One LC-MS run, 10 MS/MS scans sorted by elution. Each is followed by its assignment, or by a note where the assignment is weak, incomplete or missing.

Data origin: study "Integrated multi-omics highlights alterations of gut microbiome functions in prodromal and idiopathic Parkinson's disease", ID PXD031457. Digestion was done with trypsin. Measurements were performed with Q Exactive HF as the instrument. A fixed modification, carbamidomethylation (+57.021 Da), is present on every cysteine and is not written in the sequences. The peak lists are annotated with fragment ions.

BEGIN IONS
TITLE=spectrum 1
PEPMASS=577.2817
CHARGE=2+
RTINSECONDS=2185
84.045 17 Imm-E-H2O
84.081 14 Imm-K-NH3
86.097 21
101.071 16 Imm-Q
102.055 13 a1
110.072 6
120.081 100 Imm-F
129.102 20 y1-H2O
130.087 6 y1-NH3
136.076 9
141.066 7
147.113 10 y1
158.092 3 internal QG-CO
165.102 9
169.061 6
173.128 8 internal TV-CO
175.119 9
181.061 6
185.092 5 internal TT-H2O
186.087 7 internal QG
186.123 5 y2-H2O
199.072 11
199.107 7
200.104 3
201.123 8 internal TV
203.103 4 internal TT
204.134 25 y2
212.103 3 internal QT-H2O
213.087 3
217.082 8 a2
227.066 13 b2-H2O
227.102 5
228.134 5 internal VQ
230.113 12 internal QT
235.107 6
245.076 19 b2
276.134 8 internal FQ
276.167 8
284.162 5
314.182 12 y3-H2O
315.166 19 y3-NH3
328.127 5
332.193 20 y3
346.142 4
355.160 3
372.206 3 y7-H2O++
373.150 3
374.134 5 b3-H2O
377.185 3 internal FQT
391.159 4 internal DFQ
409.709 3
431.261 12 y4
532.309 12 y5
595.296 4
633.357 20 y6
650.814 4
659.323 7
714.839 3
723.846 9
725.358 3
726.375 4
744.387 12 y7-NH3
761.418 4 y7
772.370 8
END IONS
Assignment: EDFQTTVQGK as its M+1 isotope (0.99)
Theoretical neutral mass: 1151.5459 Da
Share of listed intensity explained: 71%
Precursor neutral mass: 1152.549 Da (M+1 peak)
Residues whose order the peaks leave open: E1-D2

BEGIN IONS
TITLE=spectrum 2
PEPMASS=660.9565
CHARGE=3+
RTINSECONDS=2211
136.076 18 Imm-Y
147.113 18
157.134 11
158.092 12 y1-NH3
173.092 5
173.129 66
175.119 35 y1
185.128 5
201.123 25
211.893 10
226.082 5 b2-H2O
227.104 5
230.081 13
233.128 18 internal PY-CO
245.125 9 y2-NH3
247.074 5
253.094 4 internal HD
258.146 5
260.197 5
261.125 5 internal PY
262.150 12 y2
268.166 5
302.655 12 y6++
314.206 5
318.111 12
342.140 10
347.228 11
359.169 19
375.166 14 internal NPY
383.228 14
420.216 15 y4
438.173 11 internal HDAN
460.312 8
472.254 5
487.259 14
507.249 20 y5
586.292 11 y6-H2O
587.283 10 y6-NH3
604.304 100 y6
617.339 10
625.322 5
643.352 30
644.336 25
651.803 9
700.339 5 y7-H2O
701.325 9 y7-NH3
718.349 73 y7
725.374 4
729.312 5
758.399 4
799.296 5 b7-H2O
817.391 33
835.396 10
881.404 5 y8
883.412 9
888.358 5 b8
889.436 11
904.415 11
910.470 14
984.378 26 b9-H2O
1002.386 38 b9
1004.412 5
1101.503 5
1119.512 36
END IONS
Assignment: ENGTYHDANPYNPSSASR as its M+1 isotope (0.99)
Theoretical neutral mass: 1978.8405 Da
Share of listed intensity explained: 49%
Precursor neutral mass: 1979.848 Da (M+1 peak)
Residues whose order the peaks leave open: E1-A8, S15-A16

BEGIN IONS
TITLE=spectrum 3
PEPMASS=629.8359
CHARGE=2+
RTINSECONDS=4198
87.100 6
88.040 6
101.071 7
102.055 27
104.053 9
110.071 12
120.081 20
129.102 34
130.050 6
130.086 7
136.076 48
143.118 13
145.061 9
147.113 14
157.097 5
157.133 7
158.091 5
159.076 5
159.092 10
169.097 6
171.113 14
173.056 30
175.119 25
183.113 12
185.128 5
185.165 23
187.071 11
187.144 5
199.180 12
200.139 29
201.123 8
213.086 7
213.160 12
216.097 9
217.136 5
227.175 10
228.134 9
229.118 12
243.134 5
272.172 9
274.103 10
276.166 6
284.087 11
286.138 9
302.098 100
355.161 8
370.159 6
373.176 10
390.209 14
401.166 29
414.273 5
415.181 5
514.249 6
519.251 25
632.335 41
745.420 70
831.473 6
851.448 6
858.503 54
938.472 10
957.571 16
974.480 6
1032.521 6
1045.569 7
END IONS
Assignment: none found
Precursor neutral mass: 1257.657 Da

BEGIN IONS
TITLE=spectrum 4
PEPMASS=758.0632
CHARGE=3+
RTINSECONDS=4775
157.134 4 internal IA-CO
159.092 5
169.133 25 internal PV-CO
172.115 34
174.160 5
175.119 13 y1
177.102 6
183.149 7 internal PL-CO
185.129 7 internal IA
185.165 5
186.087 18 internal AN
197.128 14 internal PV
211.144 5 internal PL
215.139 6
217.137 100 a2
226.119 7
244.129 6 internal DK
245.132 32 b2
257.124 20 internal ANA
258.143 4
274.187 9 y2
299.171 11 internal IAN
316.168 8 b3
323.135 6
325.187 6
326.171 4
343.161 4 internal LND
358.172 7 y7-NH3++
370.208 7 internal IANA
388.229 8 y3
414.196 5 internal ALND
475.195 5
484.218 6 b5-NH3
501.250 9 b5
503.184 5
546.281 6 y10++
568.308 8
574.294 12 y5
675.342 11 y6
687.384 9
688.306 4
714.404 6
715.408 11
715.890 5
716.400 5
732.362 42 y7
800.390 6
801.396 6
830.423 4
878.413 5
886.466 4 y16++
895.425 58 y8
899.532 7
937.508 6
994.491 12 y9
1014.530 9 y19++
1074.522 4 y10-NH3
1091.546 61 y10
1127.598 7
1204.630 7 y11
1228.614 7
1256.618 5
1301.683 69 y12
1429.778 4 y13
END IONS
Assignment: MIANALNDKPLPVYGTGENVR (0.99)
Theoretical neutral mass: 2271.1682 Da
Share of listed intensity explained: 76%
Precursor neutral mass: 2271.168 Da
Residues whose order the peaks leave open: M1-I2, N4-A5, L6-D8, G17-E18

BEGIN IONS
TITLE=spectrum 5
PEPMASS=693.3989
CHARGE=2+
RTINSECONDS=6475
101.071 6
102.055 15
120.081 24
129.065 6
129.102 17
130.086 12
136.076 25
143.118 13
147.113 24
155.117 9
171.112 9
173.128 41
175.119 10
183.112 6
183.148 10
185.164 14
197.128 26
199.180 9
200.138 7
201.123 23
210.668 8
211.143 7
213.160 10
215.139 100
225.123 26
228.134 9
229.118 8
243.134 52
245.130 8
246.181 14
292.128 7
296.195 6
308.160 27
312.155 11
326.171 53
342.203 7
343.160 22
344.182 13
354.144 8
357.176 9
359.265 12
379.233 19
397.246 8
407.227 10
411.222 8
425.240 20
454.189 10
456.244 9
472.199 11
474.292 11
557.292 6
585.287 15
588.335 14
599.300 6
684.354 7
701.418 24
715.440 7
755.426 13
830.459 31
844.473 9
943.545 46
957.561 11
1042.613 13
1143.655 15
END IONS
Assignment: unknown
Precursor neutral mass: 1384.783 Da

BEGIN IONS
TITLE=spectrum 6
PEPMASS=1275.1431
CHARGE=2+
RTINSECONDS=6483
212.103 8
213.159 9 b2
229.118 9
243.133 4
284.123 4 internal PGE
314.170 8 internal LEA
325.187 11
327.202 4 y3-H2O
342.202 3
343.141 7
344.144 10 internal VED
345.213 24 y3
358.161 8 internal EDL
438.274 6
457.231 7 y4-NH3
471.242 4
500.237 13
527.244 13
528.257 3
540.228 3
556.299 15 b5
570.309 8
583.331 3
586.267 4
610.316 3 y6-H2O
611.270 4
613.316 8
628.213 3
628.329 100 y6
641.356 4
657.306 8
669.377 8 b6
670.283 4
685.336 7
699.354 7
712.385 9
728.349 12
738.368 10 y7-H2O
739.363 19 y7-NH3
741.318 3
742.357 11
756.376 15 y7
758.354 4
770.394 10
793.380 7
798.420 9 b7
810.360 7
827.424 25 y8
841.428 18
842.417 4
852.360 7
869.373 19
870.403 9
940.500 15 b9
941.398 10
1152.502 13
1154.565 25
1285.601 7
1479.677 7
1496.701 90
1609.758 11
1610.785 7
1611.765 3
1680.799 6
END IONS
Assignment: LVVEDLEAAIPN(deam)MPVEAQPGEPTK as its M+1 isotope (0.85)
Theoretical neutral mass: 2547.2778 Da
Share of listed intensity explained: 40%
Precursor neutral mass: 2548.272 Da (M+1 peak)
Residues whose order the peaks leave open: L1-V2, V3-D5, I10-E16, P19-E21, P22-K24

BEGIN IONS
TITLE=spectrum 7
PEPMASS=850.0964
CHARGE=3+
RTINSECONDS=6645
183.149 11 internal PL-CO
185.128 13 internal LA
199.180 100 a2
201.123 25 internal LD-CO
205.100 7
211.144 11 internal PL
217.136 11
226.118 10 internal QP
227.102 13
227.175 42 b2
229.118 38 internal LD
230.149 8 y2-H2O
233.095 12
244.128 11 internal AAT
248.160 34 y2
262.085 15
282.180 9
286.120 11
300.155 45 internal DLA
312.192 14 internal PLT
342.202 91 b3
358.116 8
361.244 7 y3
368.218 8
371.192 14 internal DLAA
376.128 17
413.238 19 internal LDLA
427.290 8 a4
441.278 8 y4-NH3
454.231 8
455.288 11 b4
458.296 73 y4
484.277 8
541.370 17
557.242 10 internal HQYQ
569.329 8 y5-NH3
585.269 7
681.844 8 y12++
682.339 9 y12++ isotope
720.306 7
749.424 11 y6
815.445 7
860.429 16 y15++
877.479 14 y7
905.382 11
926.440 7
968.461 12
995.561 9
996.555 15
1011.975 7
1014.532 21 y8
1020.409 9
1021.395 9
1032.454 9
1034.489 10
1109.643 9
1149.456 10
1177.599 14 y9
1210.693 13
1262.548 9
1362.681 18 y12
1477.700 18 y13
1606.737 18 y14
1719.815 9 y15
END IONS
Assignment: LLDLAATQ(deam)LEDGGAYHQYQPLTK as its M+2 isotope (0.75) / LLDLAATQLEDGGAYHQYQPLTK as its M+3 isotope (0.15)
Precursor neutral mass: 2547.267 Da (M+2 peak)

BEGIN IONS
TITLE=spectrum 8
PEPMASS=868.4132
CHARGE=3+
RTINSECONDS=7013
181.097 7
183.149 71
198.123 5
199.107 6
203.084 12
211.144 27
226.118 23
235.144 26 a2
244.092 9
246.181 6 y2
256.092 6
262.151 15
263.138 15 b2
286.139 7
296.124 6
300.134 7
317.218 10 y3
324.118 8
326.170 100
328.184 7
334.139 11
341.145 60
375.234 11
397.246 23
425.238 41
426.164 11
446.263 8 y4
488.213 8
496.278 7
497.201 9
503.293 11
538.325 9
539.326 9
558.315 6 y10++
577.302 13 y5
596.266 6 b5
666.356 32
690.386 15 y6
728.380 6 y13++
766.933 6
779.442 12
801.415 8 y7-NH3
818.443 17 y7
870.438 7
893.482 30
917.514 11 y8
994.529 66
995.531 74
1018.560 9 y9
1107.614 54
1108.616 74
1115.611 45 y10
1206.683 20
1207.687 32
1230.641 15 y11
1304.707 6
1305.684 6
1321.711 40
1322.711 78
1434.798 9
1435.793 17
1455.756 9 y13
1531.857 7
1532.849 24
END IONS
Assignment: VYFDAMGSEFPQDPTVQLMEAVK as its M+1 isotope (0.99)
Theoretical neutral mass: 2601.2131 Da
Share of listed intensity explained: 17%
Precursor neutral mass: 2602.218 Da (M+1 peak)
Residues whose order the peaks leave open: V1-Y2, F3-A5, M6-F10, P11-Q12, V22-K23

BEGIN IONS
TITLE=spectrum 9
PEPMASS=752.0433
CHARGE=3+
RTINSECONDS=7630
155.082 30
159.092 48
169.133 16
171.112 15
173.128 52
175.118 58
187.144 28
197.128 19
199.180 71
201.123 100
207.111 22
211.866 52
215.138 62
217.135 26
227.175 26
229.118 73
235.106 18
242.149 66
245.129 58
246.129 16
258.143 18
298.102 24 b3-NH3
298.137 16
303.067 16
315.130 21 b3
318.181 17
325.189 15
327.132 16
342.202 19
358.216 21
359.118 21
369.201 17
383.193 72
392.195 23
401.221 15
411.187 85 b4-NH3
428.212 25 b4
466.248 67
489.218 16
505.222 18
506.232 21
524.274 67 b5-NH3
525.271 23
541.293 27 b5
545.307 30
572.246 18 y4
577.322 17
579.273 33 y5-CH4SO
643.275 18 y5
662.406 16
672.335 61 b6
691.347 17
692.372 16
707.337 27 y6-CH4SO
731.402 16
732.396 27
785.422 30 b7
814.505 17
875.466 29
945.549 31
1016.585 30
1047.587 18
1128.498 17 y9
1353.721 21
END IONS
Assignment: QADIIMILINDELQADM(ox)YK as its M+1 isotope (0.90)
Theoretical neutral mass: 2252.1069 Da
Share of listed intensity explained: 22%
Precursor neutral mass: 2253.108 Da (M+1 peak)
Residues whose order the peaks leave open: Q1-D3, L8-N10, D11-Q14, D16-K19

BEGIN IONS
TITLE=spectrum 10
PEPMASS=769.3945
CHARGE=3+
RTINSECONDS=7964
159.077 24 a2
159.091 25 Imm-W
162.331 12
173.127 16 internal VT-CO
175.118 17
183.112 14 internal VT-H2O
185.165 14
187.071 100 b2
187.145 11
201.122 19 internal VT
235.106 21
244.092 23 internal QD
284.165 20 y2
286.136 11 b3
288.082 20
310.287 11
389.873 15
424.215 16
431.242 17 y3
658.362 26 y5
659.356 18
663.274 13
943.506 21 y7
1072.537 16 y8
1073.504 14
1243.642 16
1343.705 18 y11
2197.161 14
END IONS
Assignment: GEVTAQDFLTGLEWVLNFHK as its M+2 isotope (0.90)
Theoretical neutral mass: 2303.1586 Da
Share of listed intensity explained: 62%
Precursor neutral mass: 2305.162 Da (M+2 peak)
Residues whose order the peaks leave open: G1-E2, T4-L9, T10-L12, W14-V15, L16-N17, H19-K20